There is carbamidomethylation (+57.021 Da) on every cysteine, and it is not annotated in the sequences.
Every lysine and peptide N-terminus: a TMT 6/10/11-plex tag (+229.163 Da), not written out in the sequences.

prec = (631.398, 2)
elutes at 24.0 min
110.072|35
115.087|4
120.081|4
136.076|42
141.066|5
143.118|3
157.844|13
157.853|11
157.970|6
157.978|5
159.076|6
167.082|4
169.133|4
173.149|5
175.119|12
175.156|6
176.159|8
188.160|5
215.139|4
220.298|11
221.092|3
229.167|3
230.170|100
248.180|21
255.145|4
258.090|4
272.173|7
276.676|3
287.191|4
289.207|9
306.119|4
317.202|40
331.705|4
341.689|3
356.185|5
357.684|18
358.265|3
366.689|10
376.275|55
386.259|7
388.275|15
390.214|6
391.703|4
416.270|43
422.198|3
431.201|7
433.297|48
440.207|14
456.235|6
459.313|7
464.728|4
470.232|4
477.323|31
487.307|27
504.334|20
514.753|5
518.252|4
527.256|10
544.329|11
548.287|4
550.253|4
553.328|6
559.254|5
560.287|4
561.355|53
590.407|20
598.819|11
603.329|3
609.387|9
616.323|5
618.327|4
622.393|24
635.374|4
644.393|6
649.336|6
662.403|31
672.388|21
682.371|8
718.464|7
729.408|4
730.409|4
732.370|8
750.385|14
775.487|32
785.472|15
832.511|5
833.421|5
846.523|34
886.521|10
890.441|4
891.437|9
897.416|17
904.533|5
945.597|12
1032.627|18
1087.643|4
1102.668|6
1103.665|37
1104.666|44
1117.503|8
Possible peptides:
#1 SVAGQLTK 0.99
Intensity explained: 40%
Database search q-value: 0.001
Observed mass: 1260.781 Da
Termini: one end was not made by the enzyme
Residues whose order the peaks leave open: none
Peak identities: 230.170 [intact tag]; 289.207 [a1+]; 317.202 [b1+]; 358.265 [y1-H2O+]; 376.275 [y1+]; 388.275 [a2+]; 416.270 [b2+]; 459.313 [a3+]; 477.323 [y2+]; 487.307 [b3+]; 544.329 [b4+]; 590.407 [y3+]; 622.393 [p-H2O++]; 644.393 [a5+]; 672.388 [b5+]; 718.464 [y4+]; 775.487 [y5+]; 785.472 [b6+]; 846.523 [y6+]; 886.521 [b7+]; 945.597 [y7+]

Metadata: The sample comes from Oceanidesulfovibrio marinus. Conditions of this sample: run type: fraction series; strain: CS1; material: cells. The digesting enzyme was trypsin. Instrument: Q Exactive Plus (fragmentation by HCD).